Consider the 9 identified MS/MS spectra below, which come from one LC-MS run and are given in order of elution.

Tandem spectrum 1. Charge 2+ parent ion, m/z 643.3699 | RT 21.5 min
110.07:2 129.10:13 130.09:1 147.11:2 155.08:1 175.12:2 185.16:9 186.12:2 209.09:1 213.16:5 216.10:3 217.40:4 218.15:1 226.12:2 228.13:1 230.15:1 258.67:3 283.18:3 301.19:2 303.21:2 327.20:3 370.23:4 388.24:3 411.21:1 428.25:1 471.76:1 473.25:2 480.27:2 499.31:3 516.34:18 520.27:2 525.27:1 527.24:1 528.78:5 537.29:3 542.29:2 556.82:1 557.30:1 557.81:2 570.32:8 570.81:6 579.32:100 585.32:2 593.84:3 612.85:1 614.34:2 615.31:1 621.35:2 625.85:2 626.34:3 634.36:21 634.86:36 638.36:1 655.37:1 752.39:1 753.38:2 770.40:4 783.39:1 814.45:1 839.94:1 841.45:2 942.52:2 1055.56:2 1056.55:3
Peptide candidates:
1. VLNTNIDGRRK, confident
Peak assignments: 634.86 = precursor-NH3++ | 634.36 = precursor-H2O++ | 516.34 = y4 | 129.10 = y1-H2O | 185.16 = a2 | 570.32 = b10++ | 213.16 = b2 | 528.78 = y9-NH3++ | 770.40 = b7 | 370.23 = int GRR | 593.84 = y10++ | 537.29 = y9++ | 327.20 = b3 | 216.10 = int NT | 1056.55 = y9-NH3 | 499.31 = y4-NH3 | 303.21 = y2 | 753.38 = b7-NH3 | 942.52 = y8-NH3 | 614.34 = y5-NH3 | 147.11 = y1 | 841.45 = y7-NH3 | 480.27 = y8++ | 585.32 = y10-NH3++ | 542.29 = b5 | 1055.56 = y9-H2O | 130.09 = y1-NH3 | 228.13 = int LN | 638.36 = b6-NH3 | 655.37 = b6 | 752.39 = b7-H2O | 525.27 = b5-NH3 | 471.76 = y8-NH3++ | 428.25 = b4

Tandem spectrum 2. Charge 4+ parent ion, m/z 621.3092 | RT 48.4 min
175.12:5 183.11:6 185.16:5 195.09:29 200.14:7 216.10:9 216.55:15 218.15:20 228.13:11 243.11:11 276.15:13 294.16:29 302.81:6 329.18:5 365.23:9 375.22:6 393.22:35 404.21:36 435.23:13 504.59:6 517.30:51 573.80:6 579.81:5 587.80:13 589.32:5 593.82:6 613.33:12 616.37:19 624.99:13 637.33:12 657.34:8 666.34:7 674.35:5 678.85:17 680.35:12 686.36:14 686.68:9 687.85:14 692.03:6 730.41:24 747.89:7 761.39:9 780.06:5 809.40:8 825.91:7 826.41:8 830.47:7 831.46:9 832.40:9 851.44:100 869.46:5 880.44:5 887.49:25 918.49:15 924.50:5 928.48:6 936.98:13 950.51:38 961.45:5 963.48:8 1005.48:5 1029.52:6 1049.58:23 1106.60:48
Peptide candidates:
1. TTNRHRGFGFVTFENEDVVEK, fairly confident
Peak assignments: 678.85 = b12-H2O++ | 687.85 = b12++ | 587.80 = b10++ | 637.33 = b11++ | 832.40 = y7 | 761.39 = b13++ | 826.41 = b14++ isotope | 825.91 = b14++ | 375.22 = y3 | 1005.48 = y17++ | 589.32 = y5 | 961.45 = y8

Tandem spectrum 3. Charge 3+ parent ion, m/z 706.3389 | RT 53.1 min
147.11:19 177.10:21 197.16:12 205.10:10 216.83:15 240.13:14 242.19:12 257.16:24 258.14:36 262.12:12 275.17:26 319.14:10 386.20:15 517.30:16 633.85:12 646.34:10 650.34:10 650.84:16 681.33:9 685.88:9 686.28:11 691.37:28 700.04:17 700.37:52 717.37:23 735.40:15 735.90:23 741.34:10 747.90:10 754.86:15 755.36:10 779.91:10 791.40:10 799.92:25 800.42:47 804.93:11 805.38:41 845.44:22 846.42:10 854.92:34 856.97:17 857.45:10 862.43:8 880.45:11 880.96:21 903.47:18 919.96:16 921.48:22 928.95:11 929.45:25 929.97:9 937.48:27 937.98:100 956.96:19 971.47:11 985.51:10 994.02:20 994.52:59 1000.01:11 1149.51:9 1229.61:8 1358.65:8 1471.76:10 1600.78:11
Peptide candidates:
1. GFGFVTFENSADADRAREK, fairly confident
Peak assignments: 805.38 = y14++ | 258.14 = y2-H2O | 854.92 = y15++ | 177.10 = a2 | 147.11 = y1 | 956.96 = y17++ | 754.86 = y13++ | 262.12 = b3 | 205.10 = b2 | 681.33 = y12++

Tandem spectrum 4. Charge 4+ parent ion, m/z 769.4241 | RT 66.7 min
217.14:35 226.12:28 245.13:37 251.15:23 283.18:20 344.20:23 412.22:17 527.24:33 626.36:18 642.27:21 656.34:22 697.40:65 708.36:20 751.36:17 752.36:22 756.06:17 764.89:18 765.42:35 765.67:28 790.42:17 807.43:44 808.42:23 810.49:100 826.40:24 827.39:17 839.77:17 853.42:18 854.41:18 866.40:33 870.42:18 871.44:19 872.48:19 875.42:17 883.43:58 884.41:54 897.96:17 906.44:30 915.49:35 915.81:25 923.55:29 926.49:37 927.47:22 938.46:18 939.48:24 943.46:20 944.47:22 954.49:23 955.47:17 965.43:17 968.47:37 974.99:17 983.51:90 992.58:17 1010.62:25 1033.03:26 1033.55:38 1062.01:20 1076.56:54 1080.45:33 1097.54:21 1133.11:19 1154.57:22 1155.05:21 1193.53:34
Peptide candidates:
1. ALRLGDAILSVNGTDLRQATHDQAVQALK, fairly confident
Peak assignments: 810.49 = b8 | 983.51 = y18++ | 697.40 = b7 | 1076.56 = y20++ | 1033.55 = b20++ | 926.49 = y17++ | 915.49 = b26+++ | 1033.03 = y19++ | 1010.62 = b10 | 1133.11 = y21++ | 872.48 = y8 | 626.36 = b6 | 839.77 = b24+++ | 992.58 = b10-H2O | 974.99 = y18-NH3++

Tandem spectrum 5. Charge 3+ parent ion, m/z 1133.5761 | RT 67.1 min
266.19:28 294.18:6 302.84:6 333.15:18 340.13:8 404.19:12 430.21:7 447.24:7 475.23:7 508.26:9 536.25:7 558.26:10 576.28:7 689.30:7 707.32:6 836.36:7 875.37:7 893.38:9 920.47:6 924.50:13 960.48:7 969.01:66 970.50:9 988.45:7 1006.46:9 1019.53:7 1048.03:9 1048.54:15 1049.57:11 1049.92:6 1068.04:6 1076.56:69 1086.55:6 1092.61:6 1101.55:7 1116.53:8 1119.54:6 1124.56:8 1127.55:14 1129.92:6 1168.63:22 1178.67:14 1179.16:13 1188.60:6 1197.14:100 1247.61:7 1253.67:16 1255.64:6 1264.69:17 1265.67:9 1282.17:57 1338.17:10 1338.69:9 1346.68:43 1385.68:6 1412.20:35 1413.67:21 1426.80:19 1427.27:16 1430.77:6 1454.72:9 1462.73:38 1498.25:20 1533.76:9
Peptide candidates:
1. FGQAATMEGIGAIGGTPPAFNRPAPGAEFAPNKR, fairly confident
Peak assignments: 1197.14 = y24++ | 1076.56 = y21++ | 969.01 = y18++ | 1282.17 = y26++ | 1346.68 = y27++ | 1462.73 = b16 | 1412.20 = y28++ | 1168.63 = y23++ | 1498.25 = y30++ | 333.15 = b3 | 1253.67 = y25++ | 1048.54 = y20++ isotope | 1127.55 = precursor-H2O+++ | 404.19 = b4 | 558.26 = b6-H2O | 1338.17 = y27-NH3++ | 1048.03 = y20++ | 1533.76 = y31++ | 1006.46 = b10 | 893.38 = b9 | 1116.53 = b12-H2O | 430.21 = int PAFN | 875.37 = b9-H2O | 689.30 = b7-H2O | 475.23 = b5 | 576.28 = b6 | 1247.61 = b13 | 960.48 = y18-NH3++ | 1019.53 = y19++ | 988.45 = b10-H2O | 836.36 = b8 | 447.24 = a5 | 920.47 = y17++ | 1188.60 = y24-NH3++ | 1086.55 = y10 | 1068.04 = y21-NH3++ | 707.32 = b7

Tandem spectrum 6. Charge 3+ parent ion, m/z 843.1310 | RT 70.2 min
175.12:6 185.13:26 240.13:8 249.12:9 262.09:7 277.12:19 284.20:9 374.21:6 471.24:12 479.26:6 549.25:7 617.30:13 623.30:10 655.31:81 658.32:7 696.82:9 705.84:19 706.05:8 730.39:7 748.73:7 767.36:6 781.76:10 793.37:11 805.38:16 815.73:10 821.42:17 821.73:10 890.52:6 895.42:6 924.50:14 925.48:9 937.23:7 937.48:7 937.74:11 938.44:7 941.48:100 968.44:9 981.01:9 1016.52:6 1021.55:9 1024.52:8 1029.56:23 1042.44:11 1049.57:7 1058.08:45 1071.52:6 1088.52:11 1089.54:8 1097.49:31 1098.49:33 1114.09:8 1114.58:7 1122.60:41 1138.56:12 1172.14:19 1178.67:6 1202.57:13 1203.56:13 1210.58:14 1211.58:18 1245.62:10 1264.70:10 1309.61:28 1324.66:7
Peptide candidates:
1. ALVEGPLNNLRESLMQFSKPRK, fairly confident
Peak assignments: 1058.08 = y18++ | 1122.60 = y19++ | 185.13 = b2 | 1029.56 = y17++ | 1172.14 = y20++ | 924.50 = y15++ | 781.76 = y20+++ | 284.20 = b3 | 1114.09 = y19-NH3++ | 1049.57 = y18-NH3++ | 890.52 = y7

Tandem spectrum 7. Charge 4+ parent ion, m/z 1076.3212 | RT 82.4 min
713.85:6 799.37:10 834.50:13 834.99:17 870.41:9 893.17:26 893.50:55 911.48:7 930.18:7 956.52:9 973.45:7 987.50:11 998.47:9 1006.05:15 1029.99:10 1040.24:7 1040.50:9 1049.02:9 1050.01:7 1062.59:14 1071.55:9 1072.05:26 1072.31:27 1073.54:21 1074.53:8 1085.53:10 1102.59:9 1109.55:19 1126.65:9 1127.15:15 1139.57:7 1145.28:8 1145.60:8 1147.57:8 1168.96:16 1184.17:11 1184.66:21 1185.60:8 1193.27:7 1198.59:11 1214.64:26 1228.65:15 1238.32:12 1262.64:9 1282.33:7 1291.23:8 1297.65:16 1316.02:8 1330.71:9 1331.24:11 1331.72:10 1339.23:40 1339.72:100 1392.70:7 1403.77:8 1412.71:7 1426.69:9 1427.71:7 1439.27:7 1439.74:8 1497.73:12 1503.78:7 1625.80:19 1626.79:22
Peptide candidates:
1. SSLATMAHAQSLVEAQPNVDKLVEDHLAVQSLIRAYQIR, fairly confident
Peak assignments: 1339.72 = y23++ isotope | 1339.23 = y23++ | 1072.31 = precursor-NH3++++ isotope | 1072.05 = precursor-NH3++++ | 893.17 = y23+++ | 1626.79 = b31-H2O++ | 1625.80 = b16 | 834.99 = y14++ isotope | 1297.65 = b13 | 1006.05 = y17++ | 1127.15 = y19++ isotope | 1062.59 = y18++ | 834.50 = y14++ | 1497.73 = b15 | 1184.17 = y20++ | 1198.59 = b12 | 799.37 = b8 | 998.47 = b10 | 956.52 = y16++ | 1426.69 = b14 | 1330.71 = y23-NH3++ | 870.41 = b9 | 1126.65 = y19++ | 713.85 = b14++

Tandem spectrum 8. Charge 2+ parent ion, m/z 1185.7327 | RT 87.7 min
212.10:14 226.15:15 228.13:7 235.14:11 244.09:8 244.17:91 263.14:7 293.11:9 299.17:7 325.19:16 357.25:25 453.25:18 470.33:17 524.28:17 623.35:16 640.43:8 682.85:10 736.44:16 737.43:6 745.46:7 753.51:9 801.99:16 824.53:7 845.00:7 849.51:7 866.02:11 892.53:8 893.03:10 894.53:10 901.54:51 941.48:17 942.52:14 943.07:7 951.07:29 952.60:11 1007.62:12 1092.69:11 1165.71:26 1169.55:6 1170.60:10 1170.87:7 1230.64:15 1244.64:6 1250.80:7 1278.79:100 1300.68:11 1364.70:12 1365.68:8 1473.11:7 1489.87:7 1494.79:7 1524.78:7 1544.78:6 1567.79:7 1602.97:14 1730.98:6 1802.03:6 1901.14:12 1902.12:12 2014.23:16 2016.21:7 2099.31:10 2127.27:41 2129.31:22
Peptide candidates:
1. LLGRVTIAQGGVLPNIQAVLLPK, confident
Peak assignments: 1278.79 = b13 | 244.17 = y2 | 901.54 = b18++ | 951.07 = b19++ | 1165.71 = b12 | 357.25 = y3 | 453.25 = int PNIQ | 524.28 = int PNIQA | 470.33 = y4 | 325.19 = int LPN | 736.44 = b15-H2O++ | 2014.23 = b20 | 801.99 = b16++ | 623.35 = int PNIQAV | 226.15 = y2-H2O | 1602.97 = b16 | 212.10 = int PN | 1007.62 = b20++ | 1901.14 = b19 | 866.02 = b17++ | 1092.69 = y10 | 952.60 = b9 | 893.03 = b18-NH3++ | 753.51 = b7 | 640.43 = y6 | 892.53 = b18-H2O++ | 824.53 = b8 | 228.13 = int NI | 745.46 = b15++ | 1250.80 = a13 | 1489.87 = b15 | 299.17 = int QAV

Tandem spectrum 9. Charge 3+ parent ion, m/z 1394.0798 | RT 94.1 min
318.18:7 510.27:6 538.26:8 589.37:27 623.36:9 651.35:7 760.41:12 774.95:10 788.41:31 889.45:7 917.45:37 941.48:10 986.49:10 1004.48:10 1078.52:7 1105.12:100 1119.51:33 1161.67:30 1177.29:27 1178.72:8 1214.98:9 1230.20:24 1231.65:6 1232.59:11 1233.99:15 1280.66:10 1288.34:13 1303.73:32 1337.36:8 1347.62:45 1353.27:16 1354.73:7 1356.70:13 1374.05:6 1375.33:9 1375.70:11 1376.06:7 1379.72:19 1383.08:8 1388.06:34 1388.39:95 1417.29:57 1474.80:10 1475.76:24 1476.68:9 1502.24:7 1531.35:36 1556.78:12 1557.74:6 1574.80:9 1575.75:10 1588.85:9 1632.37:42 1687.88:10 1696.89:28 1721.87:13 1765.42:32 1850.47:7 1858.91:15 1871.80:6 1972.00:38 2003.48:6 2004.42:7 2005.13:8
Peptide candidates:
1. LGFYGLHESDLDKVFHLPTTTFIGGQEPALPLREIIR, fairly confident
Peak assignments: 1105.12 = y20++ | 1388.39 = precursor-NH3+++ | 1417.29 = y25++ | 1347.62 = b12 | 1632.37 = y29++ | 1972.00 = b17 | 917.45 = b8 | 1531.35 = y27++ | 1388.06 = precursor-H2O+++ | 1119.51 = b10 | 1765.42 = y31++ | 1303.73 = y23++ | 788.41 = b7 | 1161.67 = y21++ | 1696.89 = y30++ | 589.37 = y10++ | 1230.20 = y22++ | 1353.27 = y24++ | 1858.91 = b16 | 1721.87 = b15 | 1288.34 = y34+++ | 760.41 = a7 | 1556.78 = b14-H2O | 1232.59 = b11 | 1474.80 = y26++ | 774.95 = y14++ | 1004.48 = b9 | 1687.88 = y30-H2O++ | 986.49 = b17++ | 623.36 = a6 | 1588.85 = y28++ | 1574.80 = b14 | 538.26 = b5 | 651.35 = b6 | 1850.47 = y33++ | 1502.24 = b27++ | 318.18 = b3 | 1557.74 = b14-NH3 | 510.27 = a5

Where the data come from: Organism of origin: Mus musculus. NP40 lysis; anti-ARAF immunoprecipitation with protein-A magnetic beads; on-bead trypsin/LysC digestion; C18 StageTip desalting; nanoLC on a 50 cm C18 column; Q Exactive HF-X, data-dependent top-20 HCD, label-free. Recorded for this sample: strain: NRAS-mutated mouse melanoma cells; material: cultured melanoma cells; medium: HAM F-12 with 10% fetal bovine serum; extract: anti-ARAF immunoprecipitation, on-bead tryptic digest. The digesting enzyme was trypsin. Mass spectrometer Q Exactive HF-X, fragmentation HCD.